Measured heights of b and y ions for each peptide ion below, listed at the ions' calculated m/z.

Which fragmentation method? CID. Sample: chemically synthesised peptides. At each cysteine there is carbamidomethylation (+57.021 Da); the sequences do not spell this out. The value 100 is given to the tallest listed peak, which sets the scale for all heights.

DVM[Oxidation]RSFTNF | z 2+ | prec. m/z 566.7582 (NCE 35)
1017.482 <1> <y8>
967.430 <38> <b8>
918.414 <29> <y7>
853.387 <82> <b7>
771.378 <17> <y6>
752.340 <65> <b6>
615.277 <9> <y5>
605.271 <21> <b5>
528.245 <17> <y4>
518.239 <19> <b4>
509.245 <6> <y8^2>
484.219 <100> <b8^2>
459.711 <12> <y7^2>
427.197 <11> <b7^2>
386.193 <1> <y6^2>
381.177 <32> <y3>
376.673 <1> <b6^2>
362.138 <9> <b3>
303.139 <6> <b5^2>
280.129 <36> <y2>
215.103 <9> <b2>
166.086 <9> <y1>

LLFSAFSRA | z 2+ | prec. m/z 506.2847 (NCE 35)
922.515 <2> <b8>
898.478 <2> <y8>
785.394 <100> <y7>
766.413 <7> <b7>
679.381 <5> <b6>
638.326 <34> <y6>
551.294 <30> <y5>
532.313 <28> <b5>
480.257 <50> <y4>
461.761 <55> <b8^2>
461.276 <37> <b4>
449.743 <4> <y8^2>
393.201 <42> <y7^2>
374.244 <13> <b3>
333.188 <9> <y3>
319.666 <1> <y6^2>
246.156 <2> <y2>
227.175 <39> <b2>

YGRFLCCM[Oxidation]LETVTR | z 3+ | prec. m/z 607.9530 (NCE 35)
1346.569 <1> <b10>
1217.526 <3> <b9>
1185.506 <2> <y9>
1104.442 <8> <b8>
1025.475 <10> <y8>
957.407 <9> <b7>
865.445 <17> <y7>
829.894 <15> <y13^2>
824.370 <6> <b13^2>
801.383 <15> <y12^2>
797.376 <23> <b6>
773.846 <3> <b12^2>
724.312 <22> <b11^2>
723.333 <4> <y11^2>
718.409 <63> <y6>
673.788 <74> <b10^2>
649.799 <6> <y10^2>
637.346 <42> <b5>
609.267 <1> <b9^2>
605.325 <1> <y5>
593.257 <61> <y9^2>
552.725 <100> <b8^2>
524.262 <4> <b4>
513.241 <30> <y8^2>
479.207 <17> <b7^2>
476.283 <100> <y4>
433.226 <8> <y7^2>
399.192 <11> <b6^2>
377.193 <9> <b3>
375.235 <20> <y3>
359.708 <3> <y6^2>
319.176 <1> <b5^2>
303.166 <1> <y5^2>
276.167 <29> <y2>
238.645 <1> <y4^2>
221.092 <1> <b2>
189.100 <1> <b3^2>
175.119 <3> <y1>

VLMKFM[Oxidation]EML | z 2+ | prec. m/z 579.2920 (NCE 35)
1058.508 <3> <y8>
1026.482 <21> <b8>
945.424 <67> <y7>
895.442 <12> <b7>
814.384 <29> <y6>
766.399 <5> <b6>
686.289 <10> <y5>
619.364 <5> <b5>
539.220 <6> <y4>
529.758 <9> <y8^2>
513.745 <100> <b8^2>
473.216 <7> <y7^2>
472.295 <7> <b4>
448.224 <6> <b7^2>
392.185 <2> <y3>
344.200 <4> <b3>
310.185 <1> <b5^2>
263.142 <3> <y2>
213.160 <19> <b2>

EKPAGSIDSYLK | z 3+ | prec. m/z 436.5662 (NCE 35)
1050.547 <1> <y10>
882.457 <1> <y8>
825.435 <1> <y7>
798.399 <1> <b8>
738.403 <6> <y6>
683.372 <1> <b7>
625.319 <100> <y5>
589.824 <1> <y11^2>
581.293 <1> <b11^2>
570.288 <5> <b6>
525.777 <5> <y10^2>
510.292 <21> <y4>
483.256 <1> <b5>
477.251 <1> <y9^2>
443.219 <1> <b9^2>
441.732 <1> <y8^2>
423.260 <5> <y3>
413.221 <6> <y7^2>
399.703 <1> <b8^2>
369.705 <25> <y6^2>
342.190 <6> <b7^2>
313.163 <17> <y5^2>
285.648 <1> <b6^2>
260.197 <3> <y2>
258.145 <1> <b2>
255.650 <3> <y4^2>
242.132 <1> <b5^2>
212.134 <1> <y3^2>
147.113 <3> <y1>

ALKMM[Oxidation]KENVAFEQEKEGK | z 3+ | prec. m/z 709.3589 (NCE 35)
1535.770 <1> <y13>
1408.696 <2> <b12>
1407.675 <1> <y12>
1279.654 <4> <b11>
1278.632 <2> <y11>
1164.589 <4> <y10>
1132.585 <7> <b10>
1065.521 <38> <y9>
1061.548 <8> <b9>
1028.016 <1> <y17^2>
994.484 <68> <y8>
990.482 <18> <b17^2>
971.474 <48> <y16^2>
962.480 <95> <b8>
961.971 <95> <b16^2>
907.427 <100> <y15^2>
897.450 <17> <b15^2>
848.437 <20> <b7>
847.416 <33> <y7>
841.906 <34> <y14^2>
833.402 <26> <b14^2>
768.881 <22> <b13^2>
768.389 <22> <y13^2>
719.394 <8> <b6>
718.373 <8> <y6>
640.331 <19> <b11^2>
639.820 <19> <y11^2>
591.299 <18> <b5>
590.314 <14> <y5>
582.798 <5> <y10^2>
566.796 <12> <b10^2>
533.264 <12> <y9^2>
531.278 <11> <b9^2>
497.746 <15> <y8^2>
481.744 <6> <b8^2>
461.272 <18> <y4>
444.264 <14> <b4>
424.211 <3> <y7^2>
360.201 <1> <b6^2>
359.690 <2> <y6^2>
333.177 <7> <y3>
313.223 <4> <b3>
296.153 <1> <b5^2>
204.134 <6> <y2>

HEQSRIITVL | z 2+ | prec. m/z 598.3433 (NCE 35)
1064.585 <2> <b9>
1058.620 <13> <y9>
965.516 <5> <b8>
929.578 <26> <y8>
864.469 <17> <b7>
801.519 <7> <y7>
751.385 <5> <b6>
714.487 <2> <y6>
638.300 <3> <b5>
558.386 <1> <y5>
532.796 <100> <b9^2>
529.814 <1> <y9^2>
483.262 <61> <b8^2>
482.199 <2> <b4>
465.293 <1> <y8^2>
445.302 <1> <y4>
432.738 <26> <b7^2>
395.167 <1> <b3>
376.196 <9> <b6^2>
332.218 <2> <y3>
319.654 <4> <b5^2>
267.109 <12> <b2>
231.170 <3> <y2>

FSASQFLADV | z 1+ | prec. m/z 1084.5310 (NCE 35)
967.452 <100> <b9>
937.463 <1> <y9>
852.425 <36> <b8>
850.430 <4> <y8>
781.388 <18> <b7>
779.393 <6> <y7>
692.361 <7> <y6>
668.304 <11> <b6>
564.303 <4> <y5>
521.235 <10> <b5>
417.234 <2> <y4>
393.177 <1> <b4>